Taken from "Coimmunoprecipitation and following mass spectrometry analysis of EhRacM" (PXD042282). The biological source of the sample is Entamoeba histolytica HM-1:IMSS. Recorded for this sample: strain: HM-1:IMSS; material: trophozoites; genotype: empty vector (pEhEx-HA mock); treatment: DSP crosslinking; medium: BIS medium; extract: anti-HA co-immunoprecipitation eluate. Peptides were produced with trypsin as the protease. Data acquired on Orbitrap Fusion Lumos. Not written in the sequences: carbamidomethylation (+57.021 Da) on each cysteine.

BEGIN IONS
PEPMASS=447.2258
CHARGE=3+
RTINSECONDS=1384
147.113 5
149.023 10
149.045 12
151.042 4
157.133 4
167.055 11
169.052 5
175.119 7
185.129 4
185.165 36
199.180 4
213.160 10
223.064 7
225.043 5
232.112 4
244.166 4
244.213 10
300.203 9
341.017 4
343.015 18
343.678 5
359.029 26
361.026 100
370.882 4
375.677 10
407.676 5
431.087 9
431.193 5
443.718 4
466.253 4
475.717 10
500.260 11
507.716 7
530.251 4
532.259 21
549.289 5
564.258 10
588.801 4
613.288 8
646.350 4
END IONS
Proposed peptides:
1) VILAEHM[Oxidation]AHM[Oxidation]R: 99%
Modifications: oxidation on M7 and oxidation on M10 | Theoretical neutral mass: 1338.6537 Da | Mass error: +1.4 ppm | Intensity explained: 31% | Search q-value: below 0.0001 | Protein match: Adenosylhomocysteinase (EHI_068250, C4LU18) | Position in protein: 316-326 | Organism: Entamoeba histolytica | Observed mass: 1338.656 Da
Peak assignments: 175.119 y1, 185.165 a2, 213.160 b2, 375.677 y6-CH4SO^2, 407.676 y6^2, 466.253 y4-CH4SO, 475.717 y8-CH4SO^2, 507.716 y8^2, 530.251 y4, 532.259 y9-CH4SO^2, 564.258 y9^2, 613.288 y5-CH4SO